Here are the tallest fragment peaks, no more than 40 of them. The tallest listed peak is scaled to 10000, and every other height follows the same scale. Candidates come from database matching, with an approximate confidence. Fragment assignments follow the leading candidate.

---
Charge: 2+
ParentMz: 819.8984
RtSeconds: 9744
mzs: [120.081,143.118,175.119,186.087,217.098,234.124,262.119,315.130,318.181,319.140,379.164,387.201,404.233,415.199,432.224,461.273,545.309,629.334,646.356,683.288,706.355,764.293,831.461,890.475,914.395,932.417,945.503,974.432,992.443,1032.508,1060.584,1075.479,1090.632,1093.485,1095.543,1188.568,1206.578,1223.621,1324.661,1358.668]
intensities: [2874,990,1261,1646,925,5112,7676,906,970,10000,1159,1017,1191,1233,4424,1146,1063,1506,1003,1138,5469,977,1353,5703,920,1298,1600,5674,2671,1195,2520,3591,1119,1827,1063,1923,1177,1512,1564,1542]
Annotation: 175.119 [y1+ +R], 706.355 [y6+], 890.475 [y8+ +AL], 1060.584 [y10+ +GI], 1223.621 [y11+ +M(diox)], 1324.661 [y12+ +T], 186.087 [b2+ +AN], 315.130 [b3+ +E], 387.201 [y3-H2O+], 1206.578 [y11-NH3+]
Putative IDs: {"ANETM(diox)GIALGMIETR": "probable"}
Mods: dioxidation on M5 | Chemical formula: C66H115N19O25S2 | Monoisotopic mass: 1637.7753 Da | Intensity explained: 25% | Cleavages seen: 7 of 14 | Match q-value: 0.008 | Measured neutral mass: 1637.782 Da | Residues the ladder does not order: A1-N2, G6-I7, A8-L9, G10-T14

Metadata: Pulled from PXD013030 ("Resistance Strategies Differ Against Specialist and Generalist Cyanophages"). Recorded for this sample: organism: Synechococcus; treatment: cyanophage infection. Protease used: trypsin. Instrument: Q Exactive (fragmentation by HCD).